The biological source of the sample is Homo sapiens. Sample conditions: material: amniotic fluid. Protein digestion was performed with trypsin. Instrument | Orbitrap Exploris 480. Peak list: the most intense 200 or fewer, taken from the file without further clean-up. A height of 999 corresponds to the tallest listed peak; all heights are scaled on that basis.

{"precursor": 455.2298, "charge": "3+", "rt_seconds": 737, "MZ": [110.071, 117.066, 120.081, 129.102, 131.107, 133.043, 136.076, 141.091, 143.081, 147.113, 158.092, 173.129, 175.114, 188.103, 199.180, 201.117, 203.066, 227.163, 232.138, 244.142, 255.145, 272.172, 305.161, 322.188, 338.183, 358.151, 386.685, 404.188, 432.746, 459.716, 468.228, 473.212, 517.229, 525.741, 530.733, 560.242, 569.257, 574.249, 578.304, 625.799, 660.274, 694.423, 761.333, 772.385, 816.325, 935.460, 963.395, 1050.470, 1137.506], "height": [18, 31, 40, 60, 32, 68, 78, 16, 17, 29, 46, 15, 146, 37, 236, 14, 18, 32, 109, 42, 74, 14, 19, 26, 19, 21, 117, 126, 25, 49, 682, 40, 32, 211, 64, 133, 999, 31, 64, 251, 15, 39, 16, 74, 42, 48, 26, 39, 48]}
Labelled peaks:
322.188 y2 +FR
578.304 y4 +QQ
772.385 y5 +H[Carbamidomethyl]
468.228 y6 2+ +Y
1050.470 y7 +D
525.741 y7 2+
1137.506 y8 +S
569.257 y8 2+
625.799 y9 2+ +I
158.092 y1-NH3
305.161 y2-NH3
459.716 y6-NH3 2+
517.229 y7-NH3 2+
199.180 a2
203.066 int. SD
358.151 int. YH[Carbamidomethyl]
110.071 Imm-H
120.081 Imm-F
136.076 Imm-Y
Best hit: IISDYH[Carbamidomethyl]QQFR
Estimated confidence: 90%
Lower-ranked matches: n/a
Chemical formula: C61H90N18O18 | Calculated monoisotopic mass: 1362.6680 Da | Precursor error: -0.3 ppm | Intensity explained: 67% | Taxon: Homo sapiens | Precursor neutral mass: 1362.668 Da